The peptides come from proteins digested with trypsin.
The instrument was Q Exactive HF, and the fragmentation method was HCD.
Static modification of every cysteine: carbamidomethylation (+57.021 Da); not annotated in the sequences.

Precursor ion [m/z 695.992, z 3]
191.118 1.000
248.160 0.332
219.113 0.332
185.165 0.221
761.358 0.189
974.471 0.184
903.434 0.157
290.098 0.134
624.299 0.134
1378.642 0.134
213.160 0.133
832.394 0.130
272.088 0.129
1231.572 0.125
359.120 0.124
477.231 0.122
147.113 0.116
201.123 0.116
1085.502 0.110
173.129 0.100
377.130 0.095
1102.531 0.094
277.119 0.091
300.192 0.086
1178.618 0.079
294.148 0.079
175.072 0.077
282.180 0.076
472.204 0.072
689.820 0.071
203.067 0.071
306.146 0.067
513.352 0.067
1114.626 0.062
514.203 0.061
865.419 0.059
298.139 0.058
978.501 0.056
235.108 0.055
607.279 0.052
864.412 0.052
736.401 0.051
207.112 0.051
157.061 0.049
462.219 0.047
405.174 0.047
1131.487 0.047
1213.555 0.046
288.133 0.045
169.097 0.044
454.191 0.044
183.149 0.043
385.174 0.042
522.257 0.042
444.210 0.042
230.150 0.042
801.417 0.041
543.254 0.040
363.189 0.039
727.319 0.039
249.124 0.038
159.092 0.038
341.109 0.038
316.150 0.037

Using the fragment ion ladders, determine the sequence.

The neutral mass calculated from the precursor m/z 695.992 and charge 3+ is 2084.954 Da.

The y series is read from the C-terminus and starts from water plus a proton (19.018):
y1 147.113: +128.095 = K
y2 248.160: +101.047 = T
y3 363.189: +115.029 = D
y4 477.231: +114.042 = N
y5 624.299: +147.068 = F
y6 761.358: +137.059 = H
y7 832.394: +71.036 = A
y8 903.434: +71.040 = A
y9 974.471: +71.037 = A
y10 1102.531: +128.060 = Q
y11 1231.572: +129.041 = E
y12 1378.642: +147.070 = F
MH+ minus the last y ion: 707.32 = an open gap

In the b series, reading runs from the N-terminus and begins at a proton (1.007):
b2 219.113: +218.106 = a gap that fits A + F (order open)
b3 306.146: +87.033 = S

Between the cleavages of b 306.146 and y 1378.642, by the precursor mass: 402.18 = an open gap

Putting the steps together: (218.106 Da)S(402.18 Da)FEQAAAHFNDTK. This is not a full sequence.

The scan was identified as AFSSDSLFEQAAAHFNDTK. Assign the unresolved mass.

AF accounts for the 218.106 gap (calc. 218.106).
SDSL accounts for the 402.18 gap (calc. 402.175).
Whole peptide: calculated 2084.944 Da, measured 2084.954.

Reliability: 99%
What each peak is: 147.113 -> y1, 157.061 -> int(SS-H2O), 173.129 -> int(SL-CO), 175.072 -> int(SS), 191.118 -> a2, 201.123 -> int(SL), 203.067 -> int(SD), 207.112 -> int(FS-CO), 219.113 -> b2, 230.150 -> y2-H2O, 235.108 -> int(FS), 248.160 -> y2, 249.124 -> int(FE-CO), 272.088 -> int(SSD-H2O), 277.119 -> int(FE), 288.133 -> b3-H2O, 290.098 -> int(SSD), 298.139 -> int(DSL-H2O), 306.146 -> b3, 316.150 -> int(DSL), 363.189 -> y3, 377.130 -> int(SSDS), 477.231 -> y4, 514.203 -> int(HFND), 543.254 -> y10-NH3 2+, 607.279 -> y5-NH3, 624.299 -> y5, 689.820 -> y12 2+, 761.358 -> y6, 832.394 -> y7, 903.434 -> y8, 974.471 -> y9, 1085.502 -> y10-NH3, 1102.531 -> y10, 1213.555 -> y11-H2O, 1231.572 -> y11, 1378.642 -> y12